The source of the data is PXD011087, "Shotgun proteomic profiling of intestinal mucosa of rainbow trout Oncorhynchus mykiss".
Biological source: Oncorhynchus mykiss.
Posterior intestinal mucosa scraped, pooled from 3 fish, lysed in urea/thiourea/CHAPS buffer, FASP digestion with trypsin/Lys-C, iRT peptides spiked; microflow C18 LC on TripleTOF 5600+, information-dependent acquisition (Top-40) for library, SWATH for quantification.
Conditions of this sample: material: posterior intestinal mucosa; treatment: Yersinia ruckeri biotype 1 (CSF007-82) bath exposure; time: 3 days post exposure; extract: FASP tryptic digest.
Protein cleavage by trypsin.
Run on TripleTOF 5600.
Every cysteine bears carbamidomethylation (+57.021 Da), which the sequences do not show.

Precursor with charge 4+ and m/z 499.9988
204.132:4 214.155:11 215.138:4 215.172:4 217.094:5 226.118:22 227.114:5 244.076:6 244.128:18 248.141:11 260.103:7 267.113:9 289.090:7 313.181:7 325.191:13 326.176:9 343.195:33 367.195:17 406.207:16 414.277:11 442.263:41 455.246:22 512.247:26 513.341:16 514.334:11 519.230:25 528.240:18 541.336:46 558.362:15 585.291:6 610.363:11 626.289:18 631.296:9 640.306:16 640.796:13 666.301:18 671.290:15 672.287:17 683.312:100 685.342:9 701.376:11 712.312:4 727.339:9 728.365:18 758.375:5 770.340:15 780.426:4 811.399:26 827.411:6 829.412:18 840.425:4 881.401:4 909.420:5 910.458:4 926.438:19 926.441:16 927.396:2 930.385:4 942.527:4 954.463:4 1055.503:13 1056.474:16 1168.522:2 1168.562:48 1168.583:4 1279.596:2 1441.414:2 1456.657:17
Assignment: KDVVVCQIEDKGNSSYR
Certainty: 99%
Alternatives: none
Modified residues: only the fixed ones
Mass error: -1.1 ppm
Matched intensity: 60%
Bonds covered: 12 of 16
Taxon: Oncorhynchus mykiss
Stretches of unproven order: K1-D2, S14-R17
Ions assigned: b2-H2O 226.118, b2 244.128, b3-H2O 325.191, b3-NH3 326.176, b3 343.195, y7²⁺ 406.207, b4 442.263, y4 512.247, a5 513.341, y9-H2O²⁺ 519.230, y9²⁺ 528.240, b5 541.336, y15³⁺ 585.291, y5 626.289, y11-NH3²⁺ 640.306, y6 683.312, b6 701.376, y7 811.399, b7 829.412, y8-NH3 909.420, y8 926.438, y10 1168.562, y11-NH3 1279.596, y12 1456.657